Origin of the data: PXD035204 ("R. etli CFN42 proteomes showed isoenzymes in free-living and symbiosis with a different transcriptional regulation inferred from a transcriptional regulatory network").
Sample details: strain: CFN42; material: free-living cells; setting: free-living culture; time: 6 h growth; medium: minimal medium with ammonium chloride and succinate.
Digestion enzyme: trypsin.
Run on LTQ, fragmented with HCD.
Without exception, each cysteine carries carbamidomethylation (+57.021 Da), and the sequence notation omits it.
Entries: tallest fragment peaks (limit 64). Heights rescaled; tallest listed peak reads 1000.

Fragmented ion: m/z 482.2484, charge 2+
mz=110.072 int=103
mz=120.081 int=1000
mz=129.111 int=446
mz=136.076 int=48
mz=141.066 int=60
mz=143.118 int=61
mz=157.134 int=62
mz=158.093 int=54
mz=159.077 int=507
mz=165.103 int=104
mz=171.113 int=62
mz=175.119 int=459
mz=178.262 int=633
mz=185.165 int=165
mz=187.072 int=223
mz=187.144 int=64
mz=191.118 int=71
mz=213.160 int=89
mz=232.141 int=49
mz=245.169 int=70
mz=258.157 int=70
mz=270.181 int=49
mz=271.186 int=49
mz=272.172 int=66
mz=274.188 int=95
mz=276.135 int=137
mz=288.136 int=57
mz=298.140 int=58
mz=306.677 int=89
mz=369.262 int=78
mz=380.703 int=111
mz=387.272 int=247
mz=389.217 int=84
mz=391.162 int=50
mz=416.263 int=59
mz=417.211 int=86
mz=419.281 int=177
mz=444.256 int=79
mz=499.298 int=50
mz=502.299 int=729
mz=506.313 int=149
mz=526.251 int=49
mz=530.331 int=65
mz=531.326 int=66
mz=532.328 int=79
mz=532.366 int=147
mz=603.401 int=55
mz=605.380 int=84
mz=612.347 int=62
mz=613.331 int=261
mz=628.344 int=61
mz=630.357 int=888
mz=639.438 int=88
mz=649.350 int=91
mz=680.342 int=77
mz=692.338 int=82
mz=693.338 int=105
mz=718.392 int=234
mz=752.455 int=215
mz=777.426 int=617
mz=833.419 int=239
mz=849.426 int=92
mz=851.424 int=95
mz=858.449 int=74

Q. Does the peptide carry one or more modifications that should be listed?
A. No, none to report.

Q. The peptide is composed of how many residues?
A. 8 amino acid residues.

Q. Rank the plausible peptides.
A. DAFQDLVR
Est. probability: 99%

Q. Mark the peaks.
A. 120.08 = imm F, 158.09 = y1-NH3, 159.08 = a2, 175.12 = y1, 185.17 = int. LV-CO, 187.07 = b2, 213.16 = int. LV, 274.19 = y2, 276.14 = int. FQ, 306.68 = y5-H2O++, 369.26 = y3-H2O, 380.70 = y6-NH3++, 387.27 = y3, 389.22 = y6++, 391.16 = int. FQD, 502.30 = y4, 612.35 = y5-H2O, 613.33 = y5-NH3, 630.36 = y5, 777.43 = y6

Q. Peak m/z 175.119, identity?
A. m/z 175.119 corresponds to y1, i.e. the last residue (R), charge 1+.

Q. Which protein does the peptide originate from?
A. Elongation factor Ts (tsf, Q2K8Y6), residues 87 to 94.

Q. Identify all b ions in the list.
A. b2.